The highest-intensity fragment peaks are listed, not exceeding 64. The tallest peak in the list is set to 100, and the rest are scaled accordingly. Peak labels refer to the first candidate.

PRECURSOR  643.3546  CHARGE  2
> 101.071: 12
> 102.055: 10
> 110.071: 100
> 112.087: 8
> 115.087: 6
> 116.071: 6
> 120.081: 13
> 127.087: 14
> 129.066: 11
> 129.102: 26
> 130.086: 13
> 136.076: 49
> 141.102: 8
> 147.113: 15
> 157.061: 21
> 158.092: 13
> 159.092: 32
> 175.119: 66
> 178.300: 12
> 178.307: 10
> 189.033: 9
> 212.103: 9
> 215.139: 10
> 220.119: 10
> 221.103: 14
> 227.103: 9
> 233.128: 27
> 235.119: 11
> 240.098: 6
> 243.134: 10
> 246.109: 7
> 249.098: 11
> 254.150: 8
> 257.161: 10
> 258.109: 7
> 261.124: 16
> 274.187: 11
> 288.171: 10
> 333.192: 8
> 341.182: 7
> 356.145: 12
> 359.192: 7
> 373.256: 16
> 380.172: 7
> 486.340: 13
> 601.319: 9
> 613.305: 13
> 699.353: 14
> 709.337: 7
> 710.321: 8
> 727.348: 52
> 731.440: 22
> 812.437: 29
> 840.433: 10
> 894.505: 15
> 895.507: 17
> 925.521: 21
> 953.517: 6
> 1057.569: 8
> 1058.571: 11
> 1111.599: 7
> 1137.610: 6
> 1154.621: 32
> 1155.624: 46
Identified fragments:
| m/z | ion |
|---|---|
| 147.113 | y1 +K |
| 333.192 | y2 +W |
| 613.305 | b5 |
| 727.348 | b6 +N |
| 840.433 | b7 +I |
| 953.517 | b8 +L |
| 129.102 | y1-H2O |
| 130.086 | y1-NH3 |
| 709.337 | b6-H2O |
| 710.321 | b6-NH3 |
| 101.071 | a1 |
| 699.353 | a6 |
| 812.437 | a7 |
| 925.521 | a8 |
| 112.087 | R-NH3 immonium |
| 159.092 | W immonium |
Assignment: QRDVNNILWK
Certainty: firm, 99%
Lower-ranked matches: n/a
Mods: none; Mass error: +0.6 ppm; Intensity explained: 26%; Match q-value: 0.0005; Protein: Tyrosinase copper-binding domain-containing protein (O3P69_015327, A0AAW0T520); Neutral mass: 1284.695 Da; Stretches of unproven order: Q1-N5

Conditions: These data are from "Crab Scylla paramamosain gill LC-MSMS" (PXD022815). The analysed material came from Scylla paramamosain. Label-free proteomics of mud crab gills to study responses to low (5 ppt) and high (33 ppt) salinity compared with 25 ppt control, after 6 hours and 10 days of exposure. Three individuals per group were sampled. The sample was digested using trypsin. Instrument and fragmentation method: Orbitrap Fusion Lumos, HCD.